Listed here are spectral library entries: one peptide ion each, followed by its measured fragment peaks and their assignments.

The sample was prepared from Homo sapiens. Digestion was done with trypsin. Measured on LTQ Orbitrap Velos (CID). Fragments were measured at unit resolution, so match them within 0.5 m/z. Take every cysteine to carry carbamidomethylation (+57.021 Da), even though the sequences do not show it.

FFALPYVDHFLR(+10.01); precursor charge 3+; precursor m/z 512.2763
  233.2:1
  267.1:16 a2
  268.1:3
  291.4:1
  295.2:8 b2
  296.2:2
  332.3:1
  366.3:5 b3
  367.4:2
  379.2:1
  384.2:1
  385.3:1
  386.3:1
  396.3:1
  399.2:1
  409.2:1
  413.3:1
  425.3:1
  431.0:1
  440.2:1
  445.4:1
  451.2:3
  452.1:3
  453.2:2
  454.3:2
  455.2:2
  456.1:1
  458.4:1
  460.0:1
  466.2:2
  467.3:4
  468.2:2
  470.2:1
  471.4:1
  475.1:2
  476.1:3
  477.3:4 b8++
  478.2:3
  479.2:4 b4
  480.2:2
  481.2:1
  482.3:1
  483.2:1
  484.2:3
  485.4:3
  486.1:1
  519.8:2
  528.8:57 y8++
  529.8:8
  576.1:1
  582.3:2
  585.4:17 y9++
  586.3:4
  590.7:1
  602.7:1
  604.4:1
  606.8:2
  618.2:1
  620.9:100 y10++
  621.9:17
  629.5:6
  630.4:1
  694.2:5
  695.0:5
  697.3:2 y5
  699.4:1
  796.5:3 y6
  797.5:1 y6 iso1
  1056.4:2
Posterior probability: 0.99

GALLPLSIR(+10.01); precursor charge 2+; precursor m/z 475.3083
  171.1:2
  197.1:5
  199.1:1
  201.1:1
  203.1:3
  225.1:3
  227.1:2
  229.2:1
  242.1:22 b3
  243.2:1
  258.1:1
  263.3:1
  270.2:3
  286.2:4
  287.2:2
  298.2:6 y2
  310.1:3
  311.1:2
  325.9:1
  327.3:14
  328.2:2
  345.2:1
  355.1:26 b4
  356.1:4 b4 iso1
  357.2:2
  372.4:1
  373.6:2
  385.3:2 y3
  390.0:3
  390.9:2
  403.0:1
  407.1:2
  411.3:6
  413.3:2
  414.3:1
  415.3:1
  416.3:2
  423.4:1
  424.3:1
  426.4:2
  428.3:3
  429.2:2
  430.2:2
  431.2:2
  432.2:2
  437.1:1
  438.3:2
  439.2:3
  440.3:5
  441.2:2
  443.3:2
  444.2:2
  446.0:3
  447.2:3
  448.6:4
  449.3:1
  493.3:3
  494.2:21
  495.3:5
  498.1:2
  506.5:1
  520.3:1
  533.1:1
  557.6:2
  564.5:2
  577.3:1
  582.2:1
  593.4:1
  594.3:11
  595.3:100 y5
  596.3:21 y5 iso1
  597.5:2
  604.2:1
  618.4:1
  621.3:2
  626.6:1
  627.5:5
  632.4:3
  633.3:6
  634.4:3
  652.3:1
  654.9:5
  655.9:2
  679.3:2
  680.3:9
  681.4:5
  707.4:2
  708.4:9 y6
  709.4:2 y6 iso1
  720.3:2
  745.4:4
  746.4:7
  747.4:4
  778.3:4
  779.4:6
  780.5:3
  802.4:2
  817.4:2
  818.4:1
  821.5:2
Posterior probability: 0.99

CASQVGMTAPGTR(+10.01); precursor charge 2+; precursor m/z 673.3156
  319.3:5
  346.2:4
  350.9:3
  363.2:5
  392.2:3
  397.3:4
  429.2:5 b4-H2O
  430.2:3
  438.3:3
  439.2:7
  440.3:48 y4
  441.3:8 y4 iso1
  447.2:4 b4
  478.5:4
  495.2:3
  501.2:3
  505.3:4
  507.3:3
  510.2:6
  511.3:30 y5
  512.2:11 y5 iso1
  518.2:4 a5
  519.4:3
  520.9:28
  521.7:8
  528.1:7
  529.2:11 b5-NH3
  530.2:4 b5-NH3 iso1
  537.3:4
  546.3:30 b5
  547.3:3 b5 iso1
  555.5:100
  556.3:20
  556.9:9
  562.0:5
  565.6:12
  584.4:3
  585.3:5 b6-H2O
  594.4:7 y6-H2O
  600.4:4
  603.1:4
  606.3:3
  608.6:3
  609.4:3
  611.7:12
  612.3:23 y6
  613.3:7 y6 iso1
  617.5:3
  619.4:3
  620.8:59
  622.1:4
  629.3:6
  636.5:6
  637.3:8
  638.3:7
  640.5:3
  641.5:14
  642.4:4
  646.5:3
  700.3:3
  713.4:6
  714.4:4
  717.3:3 b7-NH3
  719.3:3
  743.4:9 y7
  757.4:9
  782.4:4 y8-H2O
  783.3:3
  797.4:4
  799.4:12
  800.4:84 y8
  801.4:30 y8 iso1
  817.4:5 b8-H2O
  828.4:6
  829.5:3
  835.3:5 b8
  870.4:3
  881.3:4
  888.3:13 b9-H2O
  889.4:5
  899.4:30 y9
  900.5:20 y9 iso1
  906.4:10 b9
  907.4:5 b9 iso1
  956.5:3
  983.4:31
  984.4:12
  987.5:4
  988.4:3
  1012.7:3
  1027.5:5 y10
  1028.5:3 y10 iso1
  1040.4:22
  1041.4:10
  1109.7:7
  1110.7:9
  1111.7:3
  1114.5:9 y11
  1115.5:7 y11 iso1
  1130.4:4
Posterior probability: 0.99

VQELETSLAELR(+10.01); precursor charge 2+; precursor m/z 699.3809
  228.1:16 b2
  298.2:16 y2
  357.2:25 b3
  358.2:6 b3 iso1
  427.3:20 y3
  470.2:11 b4
  482.2:8
  498.3:46 y4
  499.2:7 y4 iso1
  526.4:6
  535.9:7
  550.1:7
  553.2:8
  554.3:8
  569.4:7
  571.4:9 a5
  576.3:6
  577.3:6
  581.4:7 b5-H2O
  583.5:6
  585.5:7
  586.5:7
  588.5:7
  599.3:14 b5
  611.3:33 y5
  612.4:6 y5 iso1
  632.4:8
  635.1:7
  637.5:8
  638.5:9
  639.5:6
  640.9:36 y11-H2O++
  642.5:6
  644.5:8
  646.5:11
  648.8:9
  650.1:9 y11++
  651.5:6
  653.4:17
  654.5:15
  655.3:10
  658.1:8
  660.1:8
  661.1:8
  663.2:9
  664.4:19
  667.3:8
  668.5:23
  669.3:10
  671.1:13
  672.5:25
  747.4:6
  751.4:9
  759.6:6
  769.2:9
  777.0:6
  778.1:7
  781.3:9
  782.6:7
  787.4:6 b7
  797.7:7
  798.6:17
  799.4:100 y7
  800.3:21 y7 iso1
  802.4:7
  817.5:14
  818.5:11
  822.4:10
  823.6:7
  828.3:8
  830.3:7
  842.5:7
  846.5:8
  854.6:13
  855.5:7
  856.5:8
  860.6:19
  882.5:8 b8-H2O
  891.5:14
  899.9:6
  900.5:6 b8
  901.6:9
  902.6:7
  910.6:17
  911.4:14
  916.0:6
  927.1:68
  928.3:92 y8
  929.4:20 y8 iso1
  953.5:9 b9-H2O
  954.4:9
  971.5:7 b9
  1040.7:8
  1041.5:41 y9
  1042.5:13 y9 iso1
  1101.5:7
  1152.6:9 y10-H2O
  1169.5:7
  1170.5:96 y10
  1171.5:34 y10 iso1
Posterior probability: 0.99